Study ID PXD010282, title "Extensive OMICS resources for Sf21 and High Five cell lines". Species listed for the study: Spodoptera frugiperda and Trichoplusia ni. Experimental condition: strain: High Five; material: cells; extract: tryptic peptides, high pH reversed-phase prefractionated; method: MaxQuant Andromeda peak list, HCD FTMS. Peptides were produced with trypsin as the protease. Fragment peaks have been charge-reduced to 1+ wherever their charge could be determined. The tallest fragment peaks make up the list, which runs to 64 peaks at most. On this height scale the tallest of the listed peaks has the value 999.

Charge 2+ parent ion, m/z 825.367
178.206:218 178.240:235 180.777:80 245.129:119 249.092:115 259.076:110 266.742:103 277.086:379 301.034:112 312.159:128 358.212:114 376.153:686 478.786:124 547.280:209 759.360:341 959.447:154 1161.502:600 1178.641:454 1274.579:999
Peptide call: M(ox)EVLSDAEPDWWR, very strong
Molecular formula: C73H104N18O24S
Calculated mass: 1648.7192 Da
Ion assignments:
- a2, 249.09
- b2-H2O, 259.08
- b2, 277.09
- b3-CH4SO, 312.16
- b3, 376.15
- y3, 547.28
- y5, 759.36
- y7, 959.45
- y9, 1161.50
- y10, 1274.58